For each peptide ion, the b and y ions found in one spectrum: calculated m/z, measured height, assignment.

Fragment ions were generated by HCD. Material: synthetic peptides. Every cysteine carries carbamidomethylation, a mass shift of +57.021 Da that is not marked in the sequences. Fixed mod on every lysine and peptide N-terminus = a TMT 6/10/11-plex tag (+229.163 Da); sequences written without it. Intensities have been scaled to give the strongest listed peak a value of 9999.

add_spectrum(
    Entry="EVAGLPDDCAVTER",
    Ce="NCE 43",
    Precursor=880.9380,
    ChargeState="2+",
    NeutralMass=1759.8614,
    peak_mz=[175.119,304.162,359.213,405.209,458.281,504.278,529.318,575.315,586.340,699.424,735.345,850.372,911.504,1026.531,1062.452,1232.558,1257.598,1303.595,1402.663],
    I=[5800,600,9999,800,4699,600,3401,600,7001,5698,5800,3200,600,800,1600,600,300,700,400],
    label=["y1","y2","b1","y3","b2","y4","b3","y5","b4","b5","y6","y7","b7","b8","y9","y11","b10","y12","y13"]
)

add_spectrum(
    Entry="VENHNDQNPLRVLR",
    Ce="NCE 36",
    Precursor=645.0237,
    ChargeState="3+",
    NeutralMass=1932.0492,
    peak_mz=[175.119,272.190,288.203,329.239,355.195,377.258,387.271,412.217,434.280,458.281,469.730,498.309,533.759,555.823,572.324,590.781,612.844,681.373,695.849,709.383,738.395,753.509,773.900,802.916,823.426,867.552,879.976,938.453,995.611,1066.511,1110.638,1180.554,1224.681],
    I=[6601,100,600,1200,1300,1000,900,1700,500,1700,3501,9999,1000,300,3601,1600,1400,1500,300,1300,1500,800,1600,1899,1899,200,3501,4799,1300,300,200,500,200],
    label=["y1","y4 2+","y2","b1","b4 2+","y6 2+","y3","b5 2+","y7 2+","b2","b6 2+","y8 2+","b7 2+","y9 2+","b3","b8 2+","y10 2+","y11 2+","b10 2+","b4","y12 2+","y6","b11 2+","y13 2+","b5","y7","b13 2+","b6","y8","b7","y9","b8","y10"]
)

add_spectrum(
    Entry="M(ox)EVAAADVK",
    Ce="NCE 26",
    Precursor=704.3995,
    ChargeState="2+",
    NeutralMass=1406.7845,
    peak_mz=[376.276,377.206,475.344,506.248,590.371,605.317,661.408,676.354,732.445,747.391,803.482,818.428,902.551,933.455,1031.593],
    I=[1999,1300,9999,1600,1000,1700,1300,1000,1700,1000,2700,800,1600,5497,1300],
    label=["y1","b1","y2","b2","y3","b3","y4","b4","y5","b5","y6","b6","y7","b7","y8"]
)

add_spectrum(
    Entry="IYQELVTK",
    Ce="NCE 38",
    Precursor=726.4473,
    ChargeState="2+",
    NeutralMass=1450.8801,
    peak_mz=[343.254,376.276,477.323,506.318,576.392,634.376,689.476,763.419,818.518,876.503,946.577,975.571,1076.619,1109.640],
    I=[9999,5097,8100,3999,4799,3300,3601,7201,3100,5800,2199,3601,1000,4699],
    label=["b1","y1","y2","b2","y3","b3","y4","b4","y5","b5","y6","b6","b7","y7"]
)

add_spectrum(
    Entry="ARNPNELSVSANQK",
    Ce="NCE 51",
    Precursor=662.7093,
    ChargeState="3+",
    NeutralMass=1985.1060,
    peak_mz=[229.158,286.179,301.207,334.706,376.276,391.727,456.248,457.308,504.334,512.790,556.307,571.351,605.841,618.377,668.404,689.414,765.410,776.446,782.447,911.490,962.547,1024.574,1111.606],
    I=[6000,2444,4887,889,9110,4887,9999,3999,3110,1999,3110,2221,444,2444,889,1111,4221,1333,1999,3332,444,666,889],
    label=["b2 2+","b3 2+","b1","b4 2+","y1","b5 2+","b6 2+","b2","y2","b7 2+","b8 2+","b3","b9 2+","y3","b4","y4","y12 2+","y5","b5","b6","y7","b7","b8"]
)